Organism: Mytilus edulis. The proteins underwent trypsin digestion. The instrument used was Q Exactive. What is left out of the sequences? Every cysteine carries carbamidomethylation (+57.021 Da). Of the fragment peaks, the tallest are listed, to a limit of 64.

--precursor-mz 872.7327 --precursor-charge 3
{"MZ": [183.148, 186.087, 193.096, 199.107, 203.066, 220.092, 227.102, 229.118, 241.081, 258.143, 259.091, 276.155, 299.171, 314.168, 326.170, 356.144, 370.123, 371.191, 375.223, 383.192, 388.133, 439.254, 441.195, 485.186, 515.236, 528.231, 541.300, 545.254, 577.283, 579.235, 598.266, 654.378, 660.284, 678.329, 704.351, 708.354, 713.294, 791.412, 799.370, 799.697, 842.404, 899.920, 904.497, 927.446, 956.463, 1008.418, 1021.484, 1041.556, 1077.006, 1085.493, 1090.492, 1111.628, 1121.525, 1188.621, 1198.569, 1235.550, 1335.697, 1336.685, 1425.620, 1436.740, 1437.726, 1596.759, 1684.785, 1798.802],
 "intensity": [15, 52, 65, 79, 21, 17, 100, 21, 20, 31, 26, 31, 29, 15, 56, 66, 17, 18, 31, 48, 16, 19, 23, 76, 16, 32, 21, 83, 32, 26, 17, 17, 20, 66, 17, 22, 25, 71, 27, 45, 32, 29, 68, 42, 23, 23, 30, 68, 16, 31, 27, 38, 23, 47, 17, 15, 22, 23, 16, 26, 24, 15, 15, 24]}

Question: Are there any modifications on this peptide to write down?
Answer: No, nothing to report.

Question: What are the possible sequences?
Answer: GYPEEEIDSCTFFHLLTSDVEK (firm)

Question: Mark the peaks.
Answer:
| m/z | ion |
|---|---|
| 276.155 | y2 |
| 375.223 | y3 |
| 577.283 | y5 |
| 678.329 | y6 |
| 791.412 | y7 |
| 904.497 | y8 |
| 1041.556 | y9 |
| 1188.621 | y10 |
| 1335.697 | y11 |
| 1436.740 | y12 |
| 1596.759 | y13 |
| 842.404 | y14++ |
| 1798.802 | y15 |
| 899.920 | y15++ |
| 956.463 | y16++ |
| 1085.493 | y18++ |
| 799.370 | y20+++ |
| 1235.550 | b21++ |
| 258.143 | y2-H2O |
| 193.096 | a2 |
| 356.144 | int. PEE |
| 370.123 | int. EEE-H2O |
| 388.133 | int. EEE |
| 485.186 | int. PEEE |
| 713.294 | int. PEEEID |
| 799.697 | y20+++ isotope |